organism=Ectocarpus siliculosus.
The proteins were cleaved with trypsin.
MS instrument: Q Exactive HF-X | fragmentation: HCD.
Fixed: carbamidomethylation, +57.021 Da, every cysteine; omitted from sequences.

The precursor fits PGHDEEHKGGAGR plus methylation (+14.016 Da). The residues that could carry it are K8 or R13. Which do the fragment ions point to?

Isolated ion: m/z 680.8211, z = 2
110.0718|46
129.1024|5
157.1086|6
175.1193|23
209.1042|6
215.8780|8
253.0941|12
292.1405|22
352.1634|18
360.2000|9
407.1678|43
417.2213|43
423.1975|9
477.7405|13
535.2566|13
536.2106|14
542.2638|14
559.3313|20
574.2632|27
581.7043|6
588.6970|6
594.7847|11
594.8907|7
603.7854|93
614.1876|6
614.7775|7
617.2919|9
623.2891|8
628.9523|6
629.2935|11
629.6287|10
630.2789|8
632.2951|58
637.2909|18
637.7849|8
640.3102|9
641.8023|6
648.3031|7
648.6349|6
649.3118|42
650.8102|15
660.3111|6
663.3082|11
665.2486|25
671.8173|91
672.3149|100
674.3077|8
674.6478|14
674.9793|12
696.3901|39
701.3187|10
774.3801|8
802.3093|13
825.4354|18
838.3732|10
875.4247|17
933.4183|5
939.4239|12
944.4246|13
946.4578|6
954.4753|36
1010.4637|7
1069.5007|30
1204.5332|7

The peptide is PGHDEEHK(me)GGAGR; the site is K8. y1 at 175.1193, y5 at 417.2213 and b8 at 944.4246 can be matched with the modification on K8, but not with it on R13.

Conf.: highly likely
Annotation:
m/z 672.3149: precursor-NH3 2+
m/z 603.7854: y11 2+
m/z 671.8173: precursor-H2O 2+
m/z 632.2951: y12 2+
m/z 110.0718: H immonium
m/z 417.2213: y5
m/z 407.1678: b4
m/z 696.3901: y7
m/z 954.4753: y9
m/z 1069.5007: y10
m/z 665.2486: b6
m/z 175.1193: y1
m/z 292.1405: b3
m/z 559.3313: y6
m/z 825.4354: y8
m/z 536.2106: b5
m/z 944.4246: b8
m/z 535.2566: y10 2+
m/z 477.7405: y9 2+
m/z 802.3093: b7
m/z 253.0941: int. HD
m/z 594.7847: y11-H2O 2+
m/z 360.2000: y4
m/z 623.2891: y12-H2O 2+
m/z 157.1086: y1-H2O